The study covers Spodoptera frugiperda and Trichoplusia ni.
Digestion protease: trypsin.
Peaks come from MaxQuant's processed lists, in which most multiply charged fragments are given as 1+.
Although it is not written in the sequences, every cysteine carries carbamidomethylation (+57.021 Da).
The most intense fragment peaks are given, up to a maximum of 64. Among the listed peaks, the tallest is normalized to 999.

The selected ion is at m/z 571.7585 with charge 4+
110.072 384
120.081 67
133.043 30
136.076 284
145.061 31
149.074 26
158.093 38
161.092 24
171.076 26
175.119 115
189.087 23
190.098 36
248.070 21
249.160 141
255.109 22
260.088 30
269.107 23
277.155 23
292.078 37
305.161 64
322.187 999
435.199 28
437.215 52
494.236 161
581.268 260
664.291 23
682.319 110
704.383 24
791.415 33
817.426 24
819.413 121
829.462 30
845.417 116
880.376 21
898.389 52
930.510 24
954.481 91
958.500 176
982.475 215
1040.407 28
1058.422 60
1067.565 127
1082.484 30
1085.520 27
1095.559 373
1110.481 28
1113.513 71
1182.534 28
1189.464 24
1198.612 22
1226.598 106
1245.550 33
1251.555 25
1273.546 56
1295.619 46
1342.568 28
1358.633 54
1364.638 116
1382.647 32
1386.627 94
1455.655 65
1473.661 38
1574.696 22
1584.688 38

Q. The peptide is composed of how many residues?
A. Residues: 19.

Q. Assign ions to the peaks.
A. 322.187 is y2; 110.072 is imm(H); 1095.559 is b9; 136.076 is imm(Y); 581.268 is y5; 958.500 is b8; 494.236 is y4; 249.160 is a2; 1067.565 is a9; 175.119 is y1; 682.319 is y6; 1226.598 is b10; 1386.627 is b11; 120.081 is imm(F); 1455.655 is b12-H2O; 305.161 is y2-NH3; 1058.422 is y9; 1358.633 is a11; 898.389 is y8; 437.215 is y3; 1473.661 is b12; 158.093 is y1-NH3; 1584.688 is b13-H2O; 292.078 is int. MC; 145.061 is int. SG; 829.462 is b7; 133.043 is imm(C(cam)); 260.088 is int. SGD; 435.199 is int. YDR; 1040.407 is y9-H2O; 171.076 is int. TS-H2O; 161.092 is int. TS-CO; 1189.464 is y10; 930.510 is a8; 189.087 is int. TS; 269.107 is int. HM; 277.155 is b2; 1198.612 is a10; 880.376 is y8-H2O; 248.070 is int. CS

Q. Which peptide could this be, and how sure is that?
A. LYDRPLAEHMCSETSGDFR (0.99)

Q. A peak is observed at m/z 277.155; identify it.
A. m/z 277.155 = b2; the first 2 residues (LY), charge 1+.

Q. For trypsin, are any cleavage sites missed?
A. There are none.

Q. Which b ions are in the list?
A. b2, b7, b8, b9, b10, b11 and b12.

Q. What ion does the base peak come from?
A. m/z 322.187 = y2; the last 2 residues (FR), charge 1+.